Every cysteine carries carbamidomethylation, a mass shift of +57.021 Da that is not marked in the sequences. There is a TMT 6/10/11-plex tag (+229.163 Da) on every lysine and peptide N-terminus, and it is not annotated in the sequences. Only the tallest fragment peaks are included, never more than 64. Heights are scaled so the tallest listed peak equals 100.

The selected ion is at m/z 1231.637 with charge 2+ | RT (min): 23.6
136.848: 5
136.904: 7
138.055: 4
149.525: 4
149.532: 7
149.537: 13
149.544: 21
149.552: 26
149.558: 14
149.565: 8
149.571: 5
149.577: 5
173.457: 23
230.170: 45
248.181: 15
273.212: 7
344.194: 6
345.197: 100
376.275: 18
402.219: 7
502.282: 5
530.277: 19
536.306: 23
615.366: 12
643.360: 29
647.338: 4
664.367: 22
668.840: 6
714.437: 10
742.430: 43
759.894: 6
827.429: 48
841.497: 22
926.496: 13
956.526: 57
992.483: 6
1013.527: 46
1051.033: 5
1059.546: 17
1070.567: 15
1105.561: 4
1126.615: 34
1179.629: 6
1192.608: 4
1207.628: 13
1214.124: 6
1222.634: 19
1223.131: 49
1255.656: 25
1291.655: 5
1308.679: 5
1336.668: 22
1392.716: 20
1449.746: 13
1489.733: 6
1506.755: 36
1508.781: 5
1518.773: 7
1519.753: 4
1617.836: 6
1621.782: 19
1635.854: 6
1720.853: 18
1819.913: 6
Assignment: N(+0.98)GQLVVDNHEISVYQCK, 0.99
Chemical formula: C101[13C]8H174N26[15N]2O34S
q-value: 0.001
Protein: Glyceraldehyde-3-phosphate dehydrogenase, testis-specific (GAPDHS, O14556)
Residues: 135-151
Observed mass: 2461.259 Da
Interpreted peaks: 230.170 tag ion | 345.197 b1 | 376.275 y1 | 402.219 b2 | 502.282 a3 | 530.277 b3 | 536.306 y2 | 615.366 a4 | 643.360 b4 | 647.338 y3-NH3 | 664.367 y3 | 668.840 b10²⁺ | 714.437 a5 | 742.430 b5 | 759.894 b12-H2O²⁺ | 827.429 y4 | 841.497 b6 | 926.496 y5 | 956.526 b7 | 1013.527 y6 | 1051.033 y16-NH3²⁺ | 1059.546 y16²⁺ | 1070.567 b8 | 1126.615 y7 | 1179.629 a9 | 1207.628 b9 | 1222.634 p-H2O²⁺ | 1223.131 p-NH3²⁺ | 1255.656 y8 | 1308.679 a10 | 1336.668 b10 | 1392.716 y9 | 1449.746 b11 | 1489.733 y10-NH3 | 1506.755 y10 | 1518.773 b12-H2O | 1519.753 b12-NH3 | 1617.836 b13-H2O | 1621.782 y11 | 1635.854 b13 | 1720.853 y12 | 1819.913 y13

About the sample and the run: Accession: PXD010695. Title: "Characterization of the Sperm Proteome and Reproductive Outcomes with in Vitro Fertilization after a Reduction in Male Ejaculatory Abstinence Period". Sampled organism(s): Homo sapiens. Conditions of this sample: material: sperm from semen; clinical group: normal. Peptides were produced with trypsin as the protease. For these measurements the instrument was Orbitrap Fusion and fragmentation was done by HCD.